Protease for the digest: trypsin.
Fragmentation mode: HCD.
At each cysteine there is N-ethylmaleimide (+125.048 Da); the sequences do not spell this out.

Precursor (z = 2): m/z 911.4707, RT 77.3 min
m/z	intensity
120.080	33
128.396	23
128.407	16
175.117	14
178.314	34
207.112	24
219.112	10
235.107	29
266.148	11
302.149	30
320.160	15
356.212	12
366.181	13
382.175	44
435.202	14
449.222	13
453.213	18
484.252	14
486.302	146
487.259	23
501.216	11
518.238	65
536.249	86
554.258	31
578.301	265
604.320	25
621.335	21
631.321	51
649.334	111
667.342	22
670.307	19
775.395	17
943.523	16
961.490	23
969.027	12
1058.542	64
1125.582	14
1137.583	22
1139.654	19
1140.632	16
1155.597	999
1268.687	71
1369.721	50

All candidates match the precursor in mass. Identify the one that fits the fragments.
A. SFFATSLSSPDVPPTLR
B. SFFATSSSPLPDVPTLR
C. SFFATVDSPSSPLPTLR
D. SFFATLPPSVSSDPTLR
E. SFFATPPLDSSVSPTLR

Answer: D

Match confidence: confident, 99%
Peak assignments:
m/z 175.117: y1
m/z 486.302: y4
m/z 775.395: y7
m/z 961.490: y9
m/z 1058.542: y10
m/z 1155.597: y11
m/z 578.301: y11^2+
m/z 1268.687: y12
m/z 1369.721: y13
m/z 235.107: b2
m/z 382.175: b3
m/z 453.213: b4
m/z 554.258: b5
m/z 667.342: b6
m/z 1137.583: y11-H2O
m/z 435.202: b4-H2O
m/z 536.249: b5-H2O
m/z 649.334: b6-H2O
m/z 207.112: a2
m/z 219.112: FA internal
m/z 302.149: FAT-H2O internal
m/z 320.160: FAT internal
m/z 366.181: FFA internal
m/z 120.080: imm(F)